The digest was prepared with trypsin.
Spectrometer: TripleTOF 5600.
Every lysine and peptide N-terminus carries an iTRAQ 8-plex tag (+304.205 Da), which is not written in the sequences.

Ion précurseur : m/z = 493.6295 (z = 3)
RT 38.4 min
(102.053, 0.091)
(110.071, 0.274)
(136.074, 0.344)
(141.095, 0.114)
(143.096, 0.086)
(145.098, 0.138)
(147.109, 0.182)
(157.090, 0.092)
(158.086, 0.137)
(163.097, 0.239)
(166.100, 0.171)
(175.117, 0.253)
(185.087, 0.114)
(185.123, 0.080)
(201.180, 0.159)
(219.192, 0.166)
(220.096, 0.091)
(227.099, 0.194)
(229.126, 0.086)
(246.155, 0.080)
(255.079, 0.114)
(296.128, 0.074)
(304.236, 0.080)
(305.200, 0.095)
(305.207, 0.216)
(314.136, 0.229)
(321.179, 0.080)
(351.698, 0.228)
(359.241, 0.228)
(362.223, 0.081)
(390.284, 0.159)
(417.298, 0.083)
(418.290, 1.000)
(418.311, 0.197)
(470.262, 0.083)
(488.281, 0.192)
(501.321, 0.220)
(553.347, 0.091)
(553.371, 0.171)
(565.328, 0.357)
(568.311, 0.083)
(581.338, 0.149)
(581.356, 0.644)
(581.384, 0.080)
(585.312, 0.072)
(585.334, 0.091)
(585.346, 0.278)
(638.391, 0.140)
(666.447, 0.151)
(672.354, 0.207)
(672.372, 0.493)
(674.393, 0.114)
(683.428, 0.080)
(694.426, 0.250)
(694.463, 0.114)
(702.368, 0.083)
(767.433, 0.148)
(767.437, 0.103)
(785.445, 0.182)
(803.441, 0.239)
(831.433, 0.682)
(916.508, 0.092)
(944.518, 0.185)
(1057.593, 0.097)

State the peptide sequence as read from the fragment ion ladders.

In neutral form, the 3+ precursor at m/z 493.6295 has a mass of 1477.867 Da.

y ions read from the C-terminal end; the starting point is water plus a proton (19.018):
y1 175.117: +156.099 = R
y2 246.155: +71.038 = A
y3 359.241: +113.086 = L/I
y4 488.281: +129.040 = E
y5 585.334: +97.053 = P
y6 672.372: +87.038 = S
y7 785.445: +113.073 = L/I
From: last y ion; to: whole peptide (MH+); difference: 693.43 = a gap of unknown composition

b ladder as read from the N-terminus, with a proton (1.007) as the base:
b1 418.290: +417.283 = L/I with the terminal +304.21
b2 581.356: +163.066 = Y

Joining the ladders at b 581.356 and y 785.445: 113.08 = L/I

Sequence matched: IYLISPELAR (theoretical mass 1477.881 Da). The ladders do not distinguish L from I.

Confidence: 0.99
Labelled peaks: imm(E) (102.053) | imm(Y) (136.074) | y1 (175.117) | y2-NH3 (229.126) | y2 (246.155) | y3 (359.241) | b1 (418.290) | y4 (488.281) | a2 (553.371) | y5-NH3 (568.311) | b2 (581.356) | y5 (585.334) | a3 (666.447) | y6 (672.372) | y7-H2O (767.437) | y7 (785.445)